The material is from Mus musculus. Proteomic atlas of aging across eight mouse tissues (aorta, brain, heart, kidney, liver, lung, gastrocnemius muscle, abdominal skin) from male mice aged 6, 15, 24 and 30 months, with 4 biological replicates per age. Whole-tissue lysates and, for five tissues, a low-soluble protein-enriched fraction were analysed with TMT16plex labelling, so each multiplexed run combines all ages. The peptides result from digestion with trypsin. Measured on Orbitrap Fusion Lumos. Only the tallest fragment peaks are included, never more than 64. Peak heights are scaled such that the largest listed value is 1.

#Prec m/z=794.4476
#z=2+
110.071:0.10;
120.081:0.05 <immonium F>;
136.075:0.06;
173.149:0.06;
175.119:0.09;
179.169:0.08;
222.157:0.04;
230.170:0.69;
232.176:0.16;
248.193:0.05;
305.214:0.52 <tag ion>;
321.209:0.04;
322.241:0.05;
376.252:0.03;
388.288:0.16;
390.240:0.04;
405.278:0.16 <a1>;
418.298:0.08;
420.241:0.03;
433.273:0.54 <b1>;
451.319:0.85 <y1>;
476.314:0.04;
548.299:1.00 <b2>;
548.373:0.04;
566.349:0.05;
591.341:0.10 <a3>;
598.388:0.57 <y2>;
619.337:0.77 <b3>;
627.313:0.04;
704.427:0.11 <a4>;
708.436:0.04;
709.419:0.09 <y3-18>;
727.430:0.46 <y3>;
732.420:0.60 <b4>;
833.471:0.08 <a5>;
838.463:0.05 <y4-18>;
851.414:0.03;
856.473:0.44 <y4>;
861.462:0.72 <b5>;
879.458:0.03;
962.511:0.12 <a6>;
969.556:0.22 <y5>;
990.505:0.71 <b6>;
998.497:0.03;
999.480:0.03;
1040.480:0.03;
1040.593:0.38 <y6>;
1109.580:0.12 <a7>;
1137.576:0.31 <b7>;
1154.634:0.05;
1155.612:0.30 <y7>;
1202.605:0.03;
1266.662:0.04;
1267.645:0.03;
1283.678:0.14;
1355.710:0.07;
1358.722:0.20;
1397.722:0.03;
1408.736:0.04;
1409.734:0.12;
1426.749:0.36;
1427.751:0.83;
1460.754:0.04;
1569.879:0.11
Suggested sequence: (tmtpro)-QDALEEFK(tmtpro), probability 0.99
Precursor error: +0.3 ppm; Backbone bonds with an ion: 7 of 7; Organism: Mus musculus; Measured neutral mass: 1586.881 Da